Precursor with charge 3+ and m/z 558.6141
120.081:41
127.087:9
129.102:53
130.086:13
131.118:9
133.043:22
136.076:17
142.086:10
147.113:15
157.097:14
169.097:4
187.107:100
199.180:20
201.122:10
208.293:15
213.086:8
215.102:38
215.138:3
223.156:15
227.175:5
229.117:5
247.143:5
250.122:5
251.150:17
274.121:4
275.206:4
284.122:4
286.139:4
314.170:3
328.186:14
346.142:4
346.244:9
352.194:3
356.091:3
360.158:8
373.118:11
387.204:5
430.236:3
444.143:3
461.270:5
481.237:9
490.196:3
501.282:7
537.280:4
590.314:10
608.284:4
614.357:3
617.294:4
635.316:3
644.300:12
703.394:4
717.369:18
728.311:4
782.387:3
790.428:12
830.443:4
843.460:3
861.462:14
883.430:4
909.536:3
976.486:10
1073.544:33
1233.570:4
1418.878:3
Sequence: DVLIC[+57.0215]PDASLEDAKK 0.99
Modified residues: carbamidomethylation on C5 | Molecular formula: C71H120N18O26S | Monoisotopic mass: 1672.8342 Da | Backbone bonds with an ion: 13 of 14 | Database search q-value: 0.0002 | Source protein: DJ-1/PfpI domain-containing protein (PARK7, A0ABI7ZWL6) | Residues: 49-63 | Order not shown by the fragments: D1-V2
Ion assignments:
m/z 147.113: y1
m/z 275.206: y2
m/z 346.244: y3
m/z 461.270: y4
m/z 590.314: y5
m/z 703.394: y6
m/z 790.428: y7
m/z 861.462: y8
m/z 976.486: y9
m/z 1073.544: y10
m/z 537.280: y10^2
m/z 1233.570: y11
m/z 617.294: y11^2
m/z 215.102: b2
m/z 328.186: b3
m/z 129.102: y1-18
m/z 130.086: y1-17
m/z 387.204: y7-17^2
m/z 843.460: y8-18
m/z 608.284: y11-18^2
m/z 187.107: a2
m/z 199.180: int(LI-28)
m/z 201.122: int(SL)
m/z 213.086: int(PD)
m/z 227.175: int(LI)
m/z 274.121: int(IC[+57.0215])
m/z 284.122: int(PDA)
m/z 373.118: int(C[+57.0215]PD)
m/z 133.043: imm C(cam)

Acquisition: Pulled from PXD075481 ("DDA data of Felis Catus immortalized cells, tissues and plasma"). Origin (species): Felis catus. Tissue homogenized in 8 M urea, reduced (TCEP), alkylated (iodoacetamide), trypsin digested, C18 cleaned; nanoLC DDA on Q Exactive HF, mostly 4 h gradients, three replicate runs per tissue. Sample conditions: material: brain tissue; health: healthy. The proteins had been digested by trypsin. The peptide ions were fragmented by HCD; the mass spectrometer was Q Exactive HF.